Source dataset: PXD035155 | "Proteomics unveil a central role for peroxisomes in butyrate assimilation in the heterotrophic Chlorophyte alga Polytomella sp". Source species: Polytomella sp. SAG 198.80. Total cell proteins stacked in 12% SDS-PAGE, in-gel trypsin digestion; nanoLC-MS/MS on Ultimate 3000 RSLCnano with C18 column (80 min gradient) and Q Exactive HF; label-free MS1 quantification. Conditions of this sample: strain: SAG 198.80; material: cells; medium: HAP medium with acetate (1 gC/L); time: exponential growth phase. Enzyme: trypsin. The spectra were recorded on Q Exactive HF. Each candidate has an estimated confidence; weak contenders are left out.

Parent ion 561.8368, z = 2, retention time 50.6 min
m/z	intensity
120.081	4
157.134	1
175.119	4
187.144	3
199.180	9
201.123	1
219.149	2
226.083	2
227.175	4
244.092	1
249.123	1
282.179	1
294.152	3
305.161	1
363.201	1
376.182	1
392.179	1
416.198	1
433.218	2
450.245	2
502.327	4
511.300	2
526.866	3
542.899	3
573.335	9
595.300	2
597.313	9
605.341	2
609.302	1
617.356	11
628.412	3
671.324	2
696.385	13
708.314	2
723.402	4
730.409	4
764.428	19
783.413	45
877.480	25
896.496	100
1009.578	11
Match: IILSVFQFR [99%]
Molecular formula: C55H87N13O12
Mass error: -0.6 ppm
Matched intensity: 64%
Bond coverage: 7 of 8
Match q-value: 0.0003
What each peak is: 175.119 y1, 450.245 y3, 597.313 y4, 696.385 y5, 783.413 y6, 896.496 y7, 1009.578 y8, 227.175 b2, 305.161 y2-NH3, 433.218 y3-NH3, 199.180 a2, 201.123 int. LS, 120.081 immonium F